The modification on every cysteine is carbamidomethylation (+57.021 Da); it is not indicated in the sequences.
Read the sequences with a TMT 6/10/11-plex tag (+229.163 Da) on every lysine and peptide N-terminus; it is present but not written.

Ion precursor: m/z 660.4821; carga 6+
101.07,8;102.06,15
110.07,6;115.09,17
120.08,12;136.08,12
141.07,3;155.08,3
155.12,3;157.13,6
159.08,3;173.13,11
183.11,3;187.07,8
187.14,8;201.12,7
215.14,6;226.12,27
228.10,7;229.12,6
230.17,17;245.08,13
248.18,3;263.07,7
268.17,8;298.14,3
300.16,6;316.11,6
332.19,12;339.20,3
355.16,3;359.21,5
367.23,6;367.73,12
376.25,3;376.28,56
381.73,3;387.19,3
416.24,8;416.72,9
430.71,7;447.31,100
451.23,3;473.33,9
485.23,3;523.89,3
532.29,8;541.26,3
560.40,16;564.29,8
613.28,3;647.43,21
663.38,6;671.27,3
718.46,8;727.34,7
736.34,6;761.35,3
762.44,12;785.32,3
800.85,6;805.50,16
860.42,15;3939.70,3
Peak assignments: 101.07: Q immonium | 102.06: E immonium | 110.07: H immonium | 141.07: int(TG-H2O) | 159.08: int(TG) | 173.13: int(SL-CO) | 183.11: int(SL-H2O) | 187.07: int(AD) | 187.14: int(TL-CO) | 201.12: int(SL) | 215.14: int(TL) | 226.12: int(PQ) | 229.12: int(ID) | 230.17: tag ion | 245.08: int(DE) | 263.07: int(DM[Oxidation]) | 300.16: int(LAD) | 316.11: int(ADE) | 332.19: b4-H3PO4++ | 339.20: int(PQL) | 367.23: b1 | 376.28: y1 | 381.73: b5-H3PO4++ | 387.19: int(EVSA) | 430.71: b5++ | 447.31: y2 | 560.40: y3 | 647.43: y4 | 663.38: b4-H3PO4 | 671.27: b10-H3PO4++ | 718.46: y5 | 761.35: b4 | 762.44: b5-H3PO4 | 785.32: b12-H3PO4++ | 805.50: y6 | 860.42: b5
Putative IDs:
- HLS[Phospho]NVSS[Phospho]TGS[Phospho]IDM[Oxidation]VDSPQLATLADEVSASLAK (20%)
- HLS[Phospho]NVS[Phospho]S[Phospho]TGSIDM[Oxidation]VDSPQLATLADEVSASLAK (20%)
- HLS[Phospho]NVS[Phospho]STGS[Phospho]IDM[Oxidation]VDSPQLATLADEVSASLAK (15%)
- HLS[Phospho]NVSS[Phospho]T[Phospho]GSIDM[Oxidation]VDSPQLATLADEVSASLAK (10%)

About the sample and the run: Sample organism: Mus musculus. Experimental condition: method: TMT labelled, phosphopeptide enrichment, LC-MS/MS. Protease used: trypsin. Fragmentation technique: HCD.